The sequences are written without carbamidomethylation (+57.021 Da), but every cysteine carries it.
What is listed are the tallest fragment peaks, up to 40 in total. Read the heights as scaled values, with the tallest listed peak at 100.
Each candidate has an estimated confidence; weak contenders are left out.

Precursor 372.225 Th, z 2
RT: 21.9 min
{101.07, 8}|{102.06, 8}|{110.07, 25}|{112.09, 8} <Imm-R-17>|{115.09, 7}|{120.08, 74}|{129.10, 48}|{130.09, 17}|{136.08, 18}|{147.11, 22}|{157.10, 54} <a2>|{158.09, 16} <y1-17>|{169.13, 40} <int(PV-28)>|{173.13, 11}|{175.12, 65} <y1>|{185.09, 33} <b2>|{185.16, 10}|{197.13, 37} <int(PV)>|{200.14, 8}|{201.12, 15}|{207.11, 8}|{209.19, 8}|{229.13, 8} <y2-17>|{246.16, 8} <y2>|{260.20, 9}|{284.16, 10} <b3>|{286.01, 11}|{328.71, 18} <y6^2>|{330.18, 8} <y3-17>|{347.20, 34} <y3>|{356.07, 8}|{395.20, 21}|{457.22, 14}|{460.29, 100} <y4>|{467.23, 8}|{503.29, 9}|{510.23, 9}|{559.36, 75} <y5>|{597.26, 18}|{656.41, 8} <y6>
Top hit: SPVLTAR
How sure: 99%
Other contenders: none found
Chemical formula: C32H58N10O10; Backbone bonds with an ion: 6 of 6; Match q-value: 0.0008; Neutral mass: 742.435 Da; Residues whose order the peaks leave open: none

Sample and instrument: Source species: Macrostomum lignano. Sample details: strain: DV1. Protease used: trypsin. Mass spectrometer Q Exactive, fragmentation HCD.